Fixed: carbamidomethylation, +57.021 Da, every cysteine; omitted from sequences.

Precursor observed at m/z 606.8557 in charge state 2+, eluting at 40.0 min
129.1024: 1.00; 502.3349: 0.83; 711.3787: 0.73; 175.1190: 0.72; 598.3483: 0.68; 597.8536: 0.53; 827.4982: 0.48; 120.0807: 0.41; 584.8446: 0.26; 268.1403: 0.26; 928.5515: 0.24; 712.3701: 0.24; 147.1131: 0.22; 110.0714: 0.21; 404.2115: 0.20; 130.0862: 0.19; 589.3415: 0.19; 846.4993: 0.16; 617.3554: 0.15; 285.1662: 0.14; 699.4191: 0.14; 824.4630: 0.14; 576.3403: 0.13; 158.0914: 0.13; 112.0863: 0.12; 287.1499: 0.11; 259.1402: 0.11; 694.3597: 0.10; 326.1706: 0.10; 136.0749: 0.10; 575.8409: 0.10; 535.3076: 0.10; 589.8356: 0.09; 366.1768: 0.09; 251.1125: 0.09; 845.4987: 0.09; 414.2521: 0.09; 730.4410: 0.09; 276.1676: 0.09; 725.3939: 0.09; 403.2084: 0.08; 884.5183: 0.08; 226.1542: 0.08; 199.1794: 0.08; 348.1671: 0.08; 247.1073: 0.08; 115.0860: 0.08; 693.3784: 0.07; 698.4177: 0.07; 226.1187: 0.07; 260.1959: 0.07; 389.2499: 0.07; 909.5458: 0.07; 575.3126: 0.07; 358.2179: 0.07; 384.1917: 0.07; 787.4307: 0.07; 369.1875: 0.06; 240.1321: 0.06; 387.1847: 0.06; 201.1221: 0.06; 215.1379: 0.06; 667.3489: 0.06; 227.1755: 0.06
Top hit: QRTPLDILTR
Posterior probability: 99%
Theoretical neutral mass: 1211.6986 Da; Matched intensity: 53%; Bonds covered: 8 of 9
Labelled peaks:
- 112.0863: imm. R-NH3
- 158.0914: y1-NH3
- 175.1190: y1
- 199.1794: internal-IL-CO
- 215.1379: internal-LT
- 227.1755: internal-IL
- 259.1402: y2-NH3
- 268.1403: b2-NH3
- 276.1676: y2
- 285.1662: b2
- 326.1706: internal-PLD
- 358.2179: a3
- 369.1875: b3-NH3
- 389.2499: y3
- 414.2521: y7^2
- 502.3349: y4
- 597.8536: precursor-H2O^2
- 598.3483: precursor-NH3^2
- 617.3554: y5
- 694.3597: b6-NH3
- 711.3787: b6
- 730.4410: y6
- 824.4630: b7
- 827.4982: y7
- 928.5515: y8

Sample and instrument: Conditions of this sample: run type: standard. Fragmentation technique: HCD. Origin: chemical peptide synthesis.